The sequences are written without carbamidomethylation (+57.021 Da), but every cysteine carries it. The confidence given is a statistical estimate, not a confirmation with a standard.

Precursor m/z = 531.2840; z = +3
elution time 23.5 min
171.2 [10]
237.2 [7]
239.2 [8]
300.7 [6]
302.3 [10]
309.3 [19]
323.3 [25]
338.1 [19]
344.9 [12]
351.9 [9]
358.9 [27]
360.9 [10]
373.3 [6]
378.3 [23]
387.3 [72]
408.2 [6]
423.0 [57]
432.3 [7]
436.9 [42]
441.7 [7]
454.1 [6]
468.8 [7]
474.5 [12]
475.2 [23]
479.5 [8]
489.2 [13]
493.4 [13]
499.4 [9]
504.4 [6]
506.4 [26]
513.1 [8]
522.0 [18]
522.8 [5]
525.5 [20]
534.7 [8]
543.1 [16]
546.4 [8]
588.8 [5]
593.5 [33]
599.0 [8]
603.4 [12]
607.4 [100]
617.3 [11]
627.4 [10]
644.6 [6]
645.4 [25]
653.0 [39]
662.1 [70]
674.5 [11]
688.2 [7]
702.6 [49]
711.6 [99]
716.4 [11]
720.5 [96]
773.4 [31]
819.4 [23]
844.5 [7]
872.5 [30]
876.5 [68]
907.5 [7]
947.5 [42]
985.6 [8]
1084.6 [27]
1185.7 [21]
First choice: GIVHTHAGVLTQCAK, probability 99%
Formula: C68H114N22O20S
Calculated monoisotopic mass: 1590.8300 Da
Precursor error: +0.1 ppm
Intensity explained: 74%
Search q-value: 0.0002
Measured neutral mass: 1590.830 Da
Order not fixed by the main ion series: G1-I2, A14-K15
Peak labels:
- b2, 171.2
- b6++, 323.3
- b7++, 358.9
- y6++, 360.9
- y3, 378.3
- b8++, 387.3
- b9++, 436.9
- y12+++, 441.7
- y9++, 474.5
- y4-NH3, 489.2
- b10++, 493.4
- y4, 506.4
- precursor-H2O+++, 525.5
- y10++, 543.1
- y11++, 593.5
- b12-H2O++, 599.0
- y5, 607.4
- b6-H2O, 627.4
- b6, 645.4
- y12-H2O++, 653.0
- y12++, 662.1
- b13++, 688.2
- y13++, 711.6
- b7, 716.4
- y6, 720.5
- b8, 773.4
- y7, 819.4
- b9, 872.5
- y8, 876.5
- y9, 947.5
- b10, 985.6
- y10, 1084.6
- y11, 1185.7

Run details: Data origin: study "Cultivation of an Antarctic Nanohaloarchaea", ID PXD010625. Sample conditions: run type: fraction series; organism: Candidatus Nanohaloarchaeum antarcticus with Halorubrum lacusprofundi (enrichment co-culture); material: cells (whole cell protein extract); extract: SDS-PAGE gel slice, in-gel trypsin digest; fraction: gel slice 95-175 kDa. Proteins were digested with trypsin. Mass spectrometer used: Orbitrap Fusion Lumos. Fragment tolerance: 0.5 m/z.